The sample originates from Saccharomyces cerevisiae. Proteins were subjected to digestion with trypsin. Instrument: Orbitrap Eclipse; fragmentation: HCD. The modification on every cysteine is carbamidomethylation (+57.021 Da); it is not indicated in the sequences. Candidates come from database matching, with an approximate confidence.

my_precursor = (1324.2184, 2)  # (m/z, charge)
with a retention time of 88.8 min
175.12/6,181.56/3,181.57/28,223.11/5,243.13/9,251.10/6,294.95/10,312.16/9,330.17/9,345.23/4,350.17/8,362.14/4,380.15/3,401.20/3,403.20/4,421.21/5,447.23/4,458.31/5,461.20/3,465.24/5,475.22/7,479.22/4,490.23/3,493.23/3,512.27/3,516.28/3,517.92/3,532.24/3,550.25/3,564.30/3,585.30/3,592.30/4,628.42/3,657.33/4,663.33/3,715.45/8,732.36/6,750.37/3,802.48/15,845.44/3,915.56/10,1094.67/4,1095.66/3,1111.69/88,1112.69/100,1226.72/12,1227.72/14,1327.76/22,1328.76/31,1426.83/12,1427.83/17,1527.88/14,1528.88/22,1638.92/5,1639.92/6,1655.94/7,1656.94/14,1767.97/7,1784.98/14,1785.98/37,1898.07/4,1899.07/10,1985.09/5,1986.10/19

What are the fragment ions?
{"y1": 175.12, "SY-28 internal": 223.11, "b2": 243.13, "SY internal": 251.10, "b3-18": 312.16, "b3": 330.17, "y2": 345.23, "SYV internal": 350.17, "ESY-18 internal": 362.14, "ESY internal": 380.15, "ASIE internal": 401.20, "SYVA internal": 421.21, "y3": 458.31, "a4": 465.24, "b4-18": 475.22, "ESYV internal": 479.22, "b4": 493.23, "a5": 564.30, "b5": 592.30, "y4": 628.42, "b6": 663.33, "y5": 715.45, "b7-18": 732.36, "b7": 750.37, "y6": 802.48, "b8-18": 845.44, "y7": 915.56, "y9-17": 1094.67, "y9": 1111.69, "y9 M+1": 1112.69, "y10": 1226.72, "y10 M+1": 1227.72, "y11": 1327.76, "y11 M+1": 1328.76, "y12": 1426.83, "y12 M+1": 1427.83, "y13": 1527.88, "y13 M+1": 1528.88, "y14-17": 1638.92, "y14-17 M+1": 1639.92, "y14": 1655.94, "y14 M+1": 1656.94, "y15": 1784.98, "y16": 1898.07, "y17": 1985.09}

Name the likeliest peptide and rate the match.
1. LESYVASIEQTVTDPVLSSK(+42.01)LK(+42.01)R | strong, 90%

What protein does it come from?
Ribosome-associated molecular chaperone SSB2 (SSB2, P40150), residues 546 to 568; number of other genes with the same peptide: 1.

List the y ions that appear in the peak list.
y1, y2, y3, y4, y5, y6, y7, y9, y10, y11, y12, y13, y14, y15, y16 and y17.